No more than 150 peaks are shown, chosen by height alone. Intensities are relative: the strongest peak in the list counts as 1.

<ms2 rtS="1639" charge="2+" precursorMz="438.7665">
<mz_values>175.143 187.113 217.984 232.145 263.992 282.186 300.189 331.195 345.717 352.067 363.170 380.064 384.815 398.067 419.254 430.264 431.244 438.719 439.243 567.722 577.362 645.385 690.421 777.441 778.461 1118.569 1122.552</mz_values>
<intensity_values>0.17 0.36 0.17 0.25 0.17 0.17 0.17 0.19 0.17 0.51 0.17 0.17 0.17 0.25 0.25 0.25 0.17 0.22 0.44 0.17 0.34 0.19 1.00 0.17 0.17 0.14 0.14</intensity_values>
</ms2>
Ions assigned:
| m/z | ion |
|---|---|
| 232.145 | y2+ |
| 331.195 | y3+ |
| 430.264 | y4+ |
| 577.362 | y5+ |
| 690.421 | y6+ |
| 345.717 | y6++ |
| 777.441 | y7+ |
| 187.113 | b2+ |
| 300.189 | b3+ |
| 645.385 | b6+ |
| 282.186 | b3-H2O+ |
Match: VSLFVVGR
P(correct): 0.99
Elemental formula: C41H69N11O10
Mass error: -5.1 ppm
Explained intensity: 48%
Backbone bonds with an ion: 6 of 7
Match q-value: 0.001
Residues the ladder does not order: G7-R8

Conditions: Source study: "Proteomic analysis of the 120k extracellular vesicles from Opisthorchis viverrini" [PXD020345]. Derived from Opisthorchis viverrini. Digestion was done with trypsin. Measured on TripleTOF 6600.